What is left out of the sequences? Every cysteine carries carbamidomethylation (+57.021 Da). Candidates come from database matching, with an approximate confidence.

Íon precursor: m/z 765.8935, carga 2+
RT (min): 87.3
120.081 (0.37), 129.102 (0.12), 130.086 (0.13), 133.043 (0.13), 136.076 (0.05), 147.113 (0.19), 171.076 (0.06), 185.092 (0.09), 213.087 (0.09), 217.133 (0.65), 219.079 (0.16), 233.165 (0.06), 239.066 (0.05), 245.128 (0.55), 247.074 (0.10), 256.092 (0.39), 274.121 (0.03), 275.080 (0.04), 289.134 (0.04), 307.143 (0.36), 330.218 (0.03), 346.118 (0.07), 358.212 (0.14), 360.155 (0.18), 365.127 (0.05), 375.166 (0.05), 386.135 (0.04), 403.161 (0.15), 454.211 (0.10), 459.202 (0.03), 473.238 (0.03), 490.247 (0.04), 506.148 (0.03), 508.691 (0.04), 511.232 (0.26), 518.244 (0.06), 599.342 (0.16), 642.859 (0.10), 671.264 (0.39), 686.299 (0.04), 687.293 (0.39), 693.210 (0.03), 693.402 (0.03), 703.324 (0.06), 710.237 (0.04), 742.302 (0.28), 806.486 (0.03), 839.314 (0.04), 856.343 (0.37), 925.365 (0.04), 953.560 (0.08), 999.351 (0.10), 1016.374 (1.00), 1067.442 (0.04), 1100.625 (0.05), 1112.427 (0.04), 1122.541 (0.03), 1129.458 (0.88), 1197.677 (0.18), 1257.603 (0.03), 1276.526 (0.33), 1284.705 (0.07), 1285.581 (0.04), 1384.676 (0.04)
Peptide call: DMSPFFLRQYVK
How sure: 0.99
Also possible: none close
PTMs: none
Calculated monoisotopic mass: 1529.7701 Da
Matched intensity: 19%
Backbone bonds with an ion: 8 of 11
Neutral mass: 1529.772 Da
Matched peaks:
| m/z | ion |
|---|---|
| 120.081 | F immonium |
| 129.102 | y1-H2O+ |
| 130.086 | y1-NH3+ |
| 136.076 | Y immonium |
| 147.113 | y1+ |
| 219.079 | a2+ |
| 247.074 | b2+ |
| 599.342 | y9++ |
| 642.859 | y10++ |
| 693.402 | y5+ |
| 806.486 | y6+ |
| 953.560 | y7+ |
| 1100.625 | y8+ |
| 1122.541 | b9+ |
| 1197.677 | y9+ |
| 1284.705 | y10+ |
| 1384.676 | b11+ |

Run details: enzyme=trypsin. MS2 spectra: HCD, acquired on Orbitrap Exploris 480.